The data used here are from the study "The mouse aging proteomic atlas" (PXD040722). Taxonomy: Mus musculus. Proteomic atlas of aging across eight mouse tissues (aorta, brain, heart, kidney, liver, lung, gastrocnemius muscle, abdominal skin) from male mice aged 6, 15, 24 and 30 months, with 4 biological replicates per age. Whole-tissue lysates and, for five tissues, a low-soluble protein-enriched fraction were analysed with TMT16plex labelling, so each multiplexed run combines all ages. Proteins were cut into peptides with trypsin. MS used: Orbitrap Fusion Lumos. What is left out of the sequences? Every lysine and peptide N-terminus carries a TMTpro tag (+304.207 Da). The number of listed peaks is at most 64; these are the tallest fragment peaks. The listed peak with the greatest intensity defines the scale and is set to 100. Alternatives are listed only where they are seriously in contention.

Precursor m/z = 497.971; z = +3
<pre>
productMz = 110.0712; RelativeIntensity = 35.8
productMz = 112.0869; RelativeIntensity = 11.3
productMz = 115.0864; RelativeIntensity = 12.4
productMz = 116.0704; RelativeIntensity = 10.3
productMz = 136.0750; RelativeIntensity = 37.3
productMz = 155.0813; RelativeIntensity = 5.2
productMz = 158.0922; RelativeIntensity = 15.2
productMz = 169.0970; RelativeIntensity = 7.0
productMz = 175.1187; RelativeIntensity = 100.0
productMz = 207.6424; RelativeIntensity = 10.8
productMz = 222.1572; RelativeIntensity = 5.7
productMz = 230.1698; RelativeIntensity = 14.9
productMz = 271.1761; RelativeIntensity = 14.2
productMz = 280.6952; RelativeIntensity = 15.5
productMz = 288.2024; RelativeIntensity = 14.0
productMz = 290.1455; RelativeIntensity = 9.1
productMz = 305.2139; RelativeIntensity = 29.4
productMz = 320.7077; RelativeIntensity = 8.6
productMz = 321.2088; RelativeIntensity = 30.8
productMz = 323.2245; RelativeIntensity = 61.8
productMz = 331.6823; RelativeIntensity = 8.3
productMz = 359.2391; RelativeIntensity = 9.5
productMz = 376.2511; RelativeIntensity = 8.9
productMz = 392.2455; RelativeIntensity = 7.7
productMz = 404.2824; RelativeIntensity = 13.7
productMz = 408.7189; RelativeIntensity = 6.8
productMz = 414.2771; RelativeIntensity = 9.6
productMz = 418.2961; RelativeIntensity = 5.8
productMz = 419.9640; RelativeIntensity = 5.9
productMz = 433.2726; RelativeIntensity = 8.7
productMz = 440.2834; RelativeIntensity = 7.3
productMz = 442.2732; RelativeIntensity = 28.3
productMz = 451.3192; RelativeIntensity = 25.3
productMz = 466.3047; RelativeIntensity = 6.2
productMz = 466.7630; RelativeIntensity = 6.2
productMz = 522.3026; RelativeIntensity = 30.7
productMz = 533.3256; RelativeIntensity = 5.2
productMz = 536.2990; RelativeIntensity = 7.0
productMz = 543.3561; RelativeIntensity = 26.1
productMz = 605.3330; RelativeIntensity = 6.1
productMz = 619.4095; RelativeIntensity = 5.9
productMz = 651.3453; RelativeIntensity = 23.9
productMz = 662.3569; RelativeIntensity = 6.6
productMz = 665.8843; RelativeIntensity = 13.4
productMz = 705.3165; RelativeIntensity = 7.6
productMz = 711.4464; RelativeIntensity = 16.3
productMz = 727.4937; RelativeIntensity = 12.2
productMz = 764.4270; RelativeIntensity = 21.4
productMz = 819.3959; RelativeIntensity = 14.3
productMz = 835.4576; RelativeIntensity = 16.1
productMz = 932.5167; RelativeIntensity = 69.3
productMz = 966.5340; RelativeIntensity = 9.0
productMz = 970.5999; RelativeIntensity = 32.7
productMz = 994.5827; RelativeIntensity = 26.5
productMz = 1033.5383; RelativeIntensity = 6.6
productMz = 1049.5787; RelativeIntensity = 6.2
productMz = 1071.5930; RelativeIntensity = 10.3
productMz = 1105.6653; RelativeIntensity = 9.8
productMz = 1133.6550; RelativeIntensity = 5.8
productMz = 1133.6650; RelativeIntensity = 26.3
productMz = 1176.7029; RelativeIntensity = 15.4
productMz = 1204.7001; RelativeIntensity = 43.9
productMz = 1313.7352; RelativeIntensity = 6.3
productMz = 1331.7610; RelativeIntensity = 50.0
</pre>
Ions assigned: 112.0869 is imm. R-NH3 | 136.0750 is imm. Y | 158.0922 is y1-NH3 | 169.0970 is int. PA | 175.1187 is y1 | 271.1761 is y2-NH3 | 280.6952 is b2 2+ | 288.2024 is y2 | 305.2139 is intact tag | 320.7077 is b3-NH3 2+ | 359.2391 is y3 | 404.2824 is b1 | 466.7630 is y8 2+ | 522.3026 is y4 | 536.2990 is y9-NH3 2+ | 543.3561 is b2-NH3 | 651.3453 is y5 | 711.4464 is b4-NH3 | 764.4270 is y6 | 932.5167 is y8 | 970.5999 is b6 | 1071.5930 is y9-NH3 | 1105.6653 is a7 | 1133.6650 is b7 | 1176.7029 is a8 | 1204.7001 is b8
First choice: VRPAIEYALR
ID confidence: 99%
Intensity explained: 54%
Protein: Atrial natriuretic peptide receptor 3 (Npr3, P70180)
Residues: 67-76
Observed mass: 1490.891 Da
Order not shown by the fragments: P3-A4